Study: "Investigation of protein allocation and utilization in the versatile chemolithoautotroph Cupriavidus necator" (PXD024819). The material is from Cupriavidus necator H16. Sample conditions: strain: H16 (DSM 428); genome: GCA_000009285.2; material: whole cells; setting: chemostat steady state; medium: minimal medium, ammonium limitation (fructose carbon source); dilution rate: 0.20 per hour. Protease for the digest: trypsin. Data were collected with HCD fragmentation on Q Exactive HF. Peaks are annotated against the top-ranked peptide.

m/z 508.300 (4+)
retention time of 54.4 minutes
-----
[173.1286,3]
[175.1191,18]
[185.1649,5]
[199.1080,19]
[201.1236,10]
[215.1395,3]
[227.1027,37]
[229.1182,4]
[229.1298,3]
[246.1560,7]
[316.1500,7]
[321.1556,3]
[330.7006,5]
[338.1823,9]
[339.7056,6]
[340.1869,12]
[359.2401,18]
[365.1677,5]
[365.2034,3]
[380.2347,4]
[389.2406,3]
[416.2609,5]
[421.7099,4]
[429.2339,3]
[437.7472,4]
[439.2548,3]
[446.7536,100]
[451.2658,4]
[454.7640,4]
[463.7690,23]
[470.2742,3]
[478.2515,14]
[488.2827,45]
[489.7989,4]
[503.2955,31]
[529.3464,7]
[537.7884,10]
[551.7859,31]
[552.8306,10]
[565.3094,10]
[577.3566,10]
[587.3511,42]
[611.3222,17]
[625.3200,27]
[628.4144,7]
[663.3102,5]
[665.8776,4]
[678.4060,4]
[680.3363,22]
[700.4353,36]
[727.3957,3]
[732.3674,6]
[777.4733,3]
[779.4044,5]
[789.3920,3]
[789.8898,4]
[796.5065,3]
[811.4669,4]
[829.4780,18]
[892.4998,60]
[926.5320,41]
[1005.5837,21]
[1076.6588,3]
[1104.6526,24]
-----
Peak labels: y1 175.1191 | y2 246.1560 | y3 359.2401 | y4 488.2827 | y5 587.3511 | y6 700.4353 | y7 829.4780 | y8 926.5320 | y8++ 463.7690 | b3 365.2034 | b5 577.3566 | b6 678.4060 | b6++ 339.7056 | b7 777.4733 | b7++ 389.2406 | b8 892.4998 | b8++ 446.7536 | b9 1005.5837 | b9++ 503.2955 | b10 1104.6526 | b10++ 552.8306 | b12++ 665.8776 | y2-NH3 229.1298 | y4-H2O 470.2742 | y7-H2O 811.4669 | y8-H2O++ 454.7640 | b6-H2O++ 330.7006 | b7-H2O++ 380.2347 | b8-H2O++ 437.7472 | a10 1076.6588 | int TV-CO 173.1286 | int PE-CO 199.1080 | int TV 201.1236 | int LT 215.1395 | int PE 227.1027 | int DI 229.1182 | int TVD 316.1500 | int PEL 340.1869 | int LTVD 429.2339 | int IVPE 439.2548 | int HVLT 451.2658
Peptide call: ARHVLTVDIVPELVELAR
Assignment confidence: very high, 99%
Competing matches: none in contention
Modified residues: none; Calculated mass: 2029.1684 Da; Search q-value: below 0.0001; From protein: Protein-L-isoaspartate O-methyltransferase (pcm, Q0K7R8); Organism: Cupriavidus necator; Residues the ladder does not order: A1-H3, V4-L5